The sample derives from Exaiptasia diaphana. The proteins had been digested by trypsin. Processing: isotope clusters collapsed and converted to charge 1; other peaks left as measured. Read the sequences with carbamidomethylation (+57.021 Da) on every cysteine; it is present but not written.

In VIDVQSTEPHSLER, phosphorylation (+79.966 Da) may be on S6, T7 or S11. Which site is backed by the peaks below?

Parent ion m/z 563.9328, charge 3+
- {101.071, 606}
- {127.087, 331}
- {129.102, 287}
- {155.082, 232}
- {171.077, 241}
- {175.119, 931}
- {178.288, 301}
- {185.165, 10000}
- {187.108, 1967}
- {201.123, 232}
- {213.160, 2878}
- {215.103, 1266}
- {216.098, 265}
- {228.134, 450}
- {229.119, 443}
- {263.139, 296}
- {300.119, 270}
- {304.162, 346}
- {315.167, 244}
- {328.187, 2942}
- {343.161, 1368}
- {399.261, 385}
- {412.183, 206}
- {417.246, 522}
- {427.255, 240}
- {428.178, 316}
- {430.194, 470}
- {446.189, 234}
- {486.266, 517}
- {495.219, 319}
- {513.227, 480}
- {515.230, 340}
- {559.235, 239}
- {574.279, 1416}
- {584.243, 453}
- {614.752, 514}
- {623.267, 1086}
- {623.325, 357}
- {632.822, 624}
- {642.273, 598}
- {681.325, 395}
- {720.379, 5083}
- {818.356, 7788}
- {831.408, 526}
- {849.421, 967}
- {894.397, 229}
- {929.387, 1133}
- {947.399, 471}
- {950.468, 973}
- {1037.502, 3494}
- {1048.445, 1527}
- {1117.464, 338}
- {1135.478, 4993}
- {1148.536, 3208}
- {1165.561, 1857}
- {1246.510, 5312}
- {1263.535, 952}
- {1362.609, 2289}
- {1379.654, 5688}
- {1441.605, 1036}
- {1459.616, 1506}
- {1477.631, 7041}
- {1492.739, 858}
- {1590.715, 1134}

A fit to y4 at 584.243, y6 at 818.356 and y7 at 947.399 is obtained with S11 and not with T7. Compatible with y6 at 818.356, y7 at 947.399 and y8 at 1048.445: S11. Not compatible: S6. Assigned site S11: VIDVQSTEPHS(ph)LER.

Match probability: 99%
Assigned peaks: 101.071 Imm-Q, 175.119 y1, 185.165 a2, 187.108 int(DV-CO), 201.123 int(ID-CO), 213.160 b2, 215.103 int(DV), 216.098 int(QS), 228.134 int(VQ), 229.119 int(ID), 304.162 y2, 315.167 int(VQS), 328.187 b3, 343.161 int(DVQ), 399.261 a4, 417.246 y3, 427.255 b4, 430.194 int(DVQS), 446.189 int(QSTE), 486.266 y4-H3PO4, 559.235 y9-H2O 2+, 584.243 y4, 623.267 y10-H2O 2+, 623.325 y5-H3PO4, 632.822 y11-H3PO4 2+, 720.379 y6-H3PO4, 818.356 y6, 849.421 y7-H3PO4, 929.387 y7-H2O, 947.399 y7, 950.468 y8-H3PO4, 1037.502 y9-H3PO4, 1048.445 y8, 1117.464 y9-H2O, 1135.478 y9, 1165.561 y10-H3PO4, 1246.510 y10-NH3, 1263.535 y10, 1362.609 y11, 1379.654 y12-H3PO4, 1459.616 y12-H2O, 1477.631 y12, 1492.739 y13-H3PO4, 1590.715 y13